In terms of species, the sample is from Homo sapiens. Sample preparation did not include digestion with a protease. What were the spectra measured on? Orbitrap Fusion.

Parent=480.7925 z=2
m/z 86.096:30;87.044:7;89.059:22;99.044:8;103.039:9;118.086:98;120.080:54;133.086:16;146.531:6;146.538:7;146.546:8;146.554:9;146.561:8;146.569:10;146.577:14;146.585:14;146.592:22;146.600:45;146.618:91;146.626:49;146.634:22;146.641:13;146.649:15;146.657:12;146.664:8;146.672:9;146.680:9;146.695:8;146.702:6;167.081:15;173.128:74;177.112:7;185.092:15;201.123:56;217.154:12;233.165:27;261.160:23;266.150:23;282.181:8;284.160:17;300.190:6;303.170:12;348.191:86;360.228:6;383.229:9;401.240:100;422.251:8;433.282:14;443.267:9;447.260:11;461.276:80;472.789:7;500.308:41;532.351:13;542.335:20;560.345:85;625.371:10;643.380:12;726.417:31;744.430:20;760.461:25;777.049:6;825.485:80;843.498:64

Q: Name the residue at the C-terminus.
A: V = valine.

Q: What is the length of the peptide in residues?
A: 9 residues in total.

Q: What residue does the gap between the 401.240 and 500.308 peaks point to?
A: The gap comes to 99.068. The residue that fits is valine (V), residue mass 99.068.

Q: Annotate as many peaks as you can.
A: imm L/I (86.096); y1 (118.086); imm F (120.080); int PS-H2O (167.081); a2 (173.128); int PS (185.092); b2 (201.123); y2 (217.154); int LF-CO (233.165); int LF (261.160); int VPS-H2O (266.150); int VPS (284.160); b3 (348.191); int FIV (360.228); y4-H2O (383.229); y4 (401.240); a4 (433.282); b4-H2O (443.267); b4 (461.276); y5 (500.308); a5 (532.351); b5-H2O (542.335); b5 (560.345); b7-H2O (726.417); b7 (744.430); y7 (760.461); b8-H2O (825.485); b8 (843.498)

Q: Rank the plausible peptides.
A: SLFIVPSVV
Match confidence: 99%

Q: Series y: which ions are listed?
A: y1, y2, y4, y5 and y7.

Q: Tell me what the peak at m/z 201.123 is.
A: You are looking at b2 at m/z 201.123, which corresponds to the first 2 residues (SL), charge 1+.

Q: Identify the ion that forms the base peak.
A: The peak at m/z 401.240 is y4: the last 4 residues (PSVV), charge 1+.

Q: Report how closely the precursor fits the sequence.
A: The calculated m/z comes out at 480.7919, for an error of +1.3 ppm.